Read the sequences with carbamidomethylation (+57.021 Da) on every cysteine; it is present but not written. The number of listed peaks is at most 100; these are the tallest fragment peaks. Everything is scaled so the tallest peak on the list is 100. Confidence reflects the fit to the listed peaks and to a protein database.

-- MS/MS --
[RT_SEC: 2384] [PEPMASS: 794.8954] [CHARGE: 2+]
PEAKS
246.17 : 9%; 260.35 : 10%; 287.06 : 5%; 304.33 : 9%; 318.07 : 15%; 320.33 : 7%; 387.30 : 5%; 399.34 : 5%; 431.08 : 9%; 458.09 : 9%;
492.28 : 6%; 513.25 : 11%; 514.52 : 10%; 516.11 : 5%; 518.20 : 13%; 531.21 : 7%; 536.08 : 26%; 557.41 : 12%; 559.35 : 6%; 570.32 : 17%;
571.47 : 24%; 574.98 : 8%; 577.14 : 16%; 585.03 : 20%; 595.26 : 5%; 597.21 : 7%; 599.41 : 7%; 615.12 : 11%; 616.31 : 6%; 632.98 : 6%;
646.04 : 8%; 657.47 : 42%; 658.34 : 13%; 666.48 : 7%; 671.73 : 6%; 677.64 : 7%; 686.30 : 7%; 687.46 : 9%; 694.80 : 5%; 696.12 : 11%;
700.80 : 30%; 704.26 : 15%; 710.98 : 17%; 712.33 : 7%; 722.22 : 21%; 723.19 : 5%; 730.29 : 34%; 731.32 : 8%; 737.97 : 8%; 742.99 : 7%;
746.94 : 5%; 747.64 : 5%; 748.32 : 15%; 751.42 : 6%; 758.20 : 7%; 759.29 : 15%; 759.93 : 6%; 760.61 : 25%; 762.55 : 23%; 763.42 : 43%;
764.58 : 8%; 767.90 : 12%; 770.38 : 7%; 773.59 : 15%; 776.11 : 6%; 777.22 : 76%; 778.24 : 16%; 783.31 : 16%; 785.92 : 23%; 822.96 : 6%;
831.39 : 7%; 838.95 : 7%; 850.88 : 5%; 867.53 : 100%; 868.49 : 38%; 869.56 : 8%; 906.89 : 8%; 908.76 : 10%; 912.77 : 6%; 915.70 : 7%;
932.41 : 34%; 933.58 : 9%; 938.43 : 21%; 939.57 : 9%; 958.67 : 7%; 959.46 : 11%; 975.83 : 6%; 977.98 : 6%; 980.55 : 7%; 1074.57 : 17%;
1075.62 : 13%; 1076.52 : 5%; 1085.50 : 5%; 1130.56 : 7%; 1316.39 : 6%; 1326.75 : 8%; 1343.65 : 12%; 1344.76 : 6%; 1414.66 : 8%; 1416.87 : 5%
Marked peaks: {"y2+": 246.17, "y5+": 513.25, "y6+": 570.32, "y7+": 657.47, "y8+": 770.38, "y9+": 867.53, "y10+": 938.43, "y11+": 1085.50, "y14++": 700.80, "b3+": 318.07, "b7+": 722.22, "b9+": 932.41, "b14+": 1343.65, "b15+": 1414.66, "b7-H2O+": 704.26, "p-H2O++": 785.92, "y7+ isotope": 658.34, "b7+ isotope": 723.19, "y9+ isotope": 868.49, "b9+ isotope": 933.58, "y10+ isotope": 939.57, "b14+ isotope": 1344.76}
Best hit: TSEEGM[Oxidation]APLSGPAVAR (prob. 0.99)
Modifications: oxidation on M6 | Mass error: +12.6 ppm | Matched intensity: 35% | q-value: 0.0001 | Order not shown by the fragments: T1-S2, E4-G5, P12-V14

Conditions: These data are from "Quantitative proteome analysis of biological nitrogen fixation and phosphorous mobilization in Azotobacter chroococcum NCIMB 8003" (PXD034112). Sample conditions: organism: Azotobacter chroococcum; strain: NCIMB 8003; material: cells. For digestion, trypsin was used. Acquisition details: instrument Orbitrap Fusion, fragmentation CID. Fragment tolerance: 0.5 m/z.